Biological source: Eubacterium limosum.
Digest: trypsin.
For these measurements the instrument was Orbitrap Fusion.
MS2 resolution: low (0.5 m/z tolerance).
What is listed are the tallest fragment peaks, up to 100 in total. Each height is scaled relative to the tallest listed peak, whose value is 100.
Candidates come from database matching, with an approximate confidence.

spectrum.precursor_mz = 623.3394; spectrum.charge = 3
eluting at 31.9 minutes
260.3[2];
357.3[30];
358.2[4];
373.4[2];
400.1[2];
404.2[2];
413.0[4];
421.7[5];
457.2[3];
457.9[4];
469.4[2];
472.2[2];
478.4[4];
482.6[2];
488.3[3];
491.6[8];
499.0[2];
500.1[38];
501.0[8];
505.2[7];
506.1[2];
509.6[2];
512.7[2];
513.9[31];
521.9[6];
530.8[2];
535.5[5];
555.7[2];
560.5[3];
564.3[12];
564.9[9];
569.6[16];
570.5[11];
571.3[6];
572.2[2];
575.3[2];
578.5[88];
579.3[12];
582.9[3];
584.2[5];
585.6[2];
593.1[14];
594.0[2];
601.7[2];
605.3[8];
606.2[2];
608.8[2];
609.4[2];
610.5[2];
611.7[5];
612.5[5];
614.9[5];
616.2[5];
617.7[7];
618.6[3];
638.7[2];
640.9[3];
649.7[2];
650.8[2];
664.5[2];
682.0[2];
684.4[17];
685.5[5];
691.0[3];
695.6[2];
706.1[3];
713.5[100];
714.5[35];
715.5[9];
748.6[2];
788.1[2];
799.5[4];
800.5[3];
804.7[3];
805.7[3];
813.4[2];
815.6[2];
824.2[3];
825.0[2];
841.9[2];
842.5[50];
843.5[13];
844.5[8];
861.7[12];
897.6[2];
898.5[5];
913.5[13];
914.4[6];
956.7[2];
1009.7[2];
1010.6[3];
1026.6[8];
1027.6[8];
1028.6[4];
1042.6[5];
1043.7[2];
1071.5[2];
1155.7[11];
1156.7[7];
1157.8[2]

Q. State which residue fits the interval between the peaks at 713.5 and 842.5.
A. The difference is 129.0, which corresponds to glutamate (E), residue mass 129.0.

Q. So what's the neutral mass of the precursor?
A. 1866.996 Da, i.e. (m/z − 1.00728) × 3.

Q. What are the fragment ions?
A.
260.3: y2
488.3: y4
713.5: y6
357.3: y6²⁺
842.5: y7
478.4: y8²⁺
535.5: y9²⁺
593.1: y10²⁺
706.1: y12²⁺
684.4: b6
799.5: b7
913.5: b8
1026.6: b9
513.9: b9²⁺
1155.7: b10
578.5: b10²⁺
691.0: b12²⁺
861.7: b15²⁺
569.6: b10-H2O²⁺
685.5: b6 M+1
714.5: y6 M+1
843.5: y7 M+1
914.4: b8 M+1
1156.7: b10 M+1

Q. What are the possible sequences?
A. AKEELLDNIEPQDLLK [99%]

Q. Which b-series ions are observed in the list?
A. b6, b7, b8, b9, b10, b12 and b15.

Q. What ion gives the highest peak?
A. m/z 713.5 = y6; the last 6 residues (PQDLLK), charge 1+.

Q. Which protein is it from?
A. ATP-dependent Clp protease ATP-binding subunit ClpX (clpX, A0AAC9QTQ1), residues 277 to 292.

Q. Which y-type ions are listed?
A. y2, y4, y6, y7, y8, y9, y10 and y12.